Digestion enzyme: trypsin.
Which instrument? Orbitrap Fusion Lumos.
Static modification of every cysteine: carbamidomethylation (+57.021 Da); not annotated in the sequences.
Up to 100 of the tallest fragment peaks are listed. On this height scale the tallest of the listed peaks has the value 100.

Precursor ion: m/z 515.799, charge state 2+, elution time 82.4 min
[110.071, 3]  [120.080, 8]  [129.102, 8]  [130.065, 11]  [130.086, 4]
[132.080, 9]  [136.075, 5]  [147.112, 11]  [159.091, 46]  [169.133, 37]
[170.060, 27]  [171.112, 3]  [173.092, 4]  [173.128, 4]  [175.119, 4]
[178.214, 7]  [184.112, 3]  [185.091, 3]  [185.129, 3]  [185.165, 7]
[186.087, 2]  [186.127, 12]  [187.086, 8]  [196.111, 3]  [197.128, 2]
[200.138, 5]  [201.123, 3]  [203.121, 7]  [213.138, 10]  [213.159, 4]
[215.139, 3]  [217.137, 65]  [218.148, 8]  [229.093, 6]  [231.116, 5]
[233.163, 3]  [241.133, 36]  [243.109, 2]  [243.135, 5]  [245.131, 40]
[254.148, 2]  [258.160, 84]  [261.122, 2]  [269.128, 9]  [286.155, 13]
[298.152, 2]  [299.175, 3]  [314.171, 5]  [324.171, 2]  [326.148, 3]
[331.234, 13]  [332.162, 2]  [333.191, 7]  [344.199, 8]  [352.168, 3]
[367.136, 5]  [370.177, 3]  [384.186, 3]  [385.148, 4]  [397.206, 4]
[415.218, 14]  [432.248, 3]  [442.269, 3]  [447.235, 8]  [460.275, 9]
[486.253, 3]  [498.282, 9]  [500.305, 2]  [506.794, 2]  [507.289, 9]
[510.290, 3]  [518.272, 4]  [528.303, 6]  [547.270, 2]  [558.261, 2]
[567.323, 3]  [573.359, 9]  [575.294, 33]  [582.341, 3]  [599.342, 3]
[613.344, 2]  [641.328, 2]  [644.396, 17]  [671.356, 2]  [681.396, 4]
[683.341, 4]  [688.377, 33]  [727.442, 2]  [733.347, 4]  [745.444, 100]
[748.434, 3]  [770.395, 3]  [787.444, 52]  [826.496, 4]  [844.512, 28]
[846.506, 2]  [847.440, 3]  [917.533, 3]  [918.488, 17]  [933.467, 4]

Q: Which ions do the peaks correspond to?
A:
y1	147.112
y2	218.148
y3	331.234
y4	460.275
y5	573.359
y6	644.396
y7	745.444
y8	844.512
b2	286.155
y1-H2O	129.102
y1-NH3	130.086
y2-H2O	200.138
y2-NH3	201.123
y4-H2O	442.269
y8-H2O	826.496
a2	258.160
parent-H2O^2	506.794
parent-NH3^2	507.289
int ALE	314.171
int TALE	415.218
imm(W)	159.091

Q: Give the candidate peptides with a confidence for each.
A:
  WVTALELAK: 99%

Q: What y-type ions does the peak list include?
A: y1, y2, y3, y4, y5, y6, y7 and y8.

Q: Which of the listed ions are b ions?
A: b2.

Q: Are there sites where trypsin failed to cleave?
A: None present.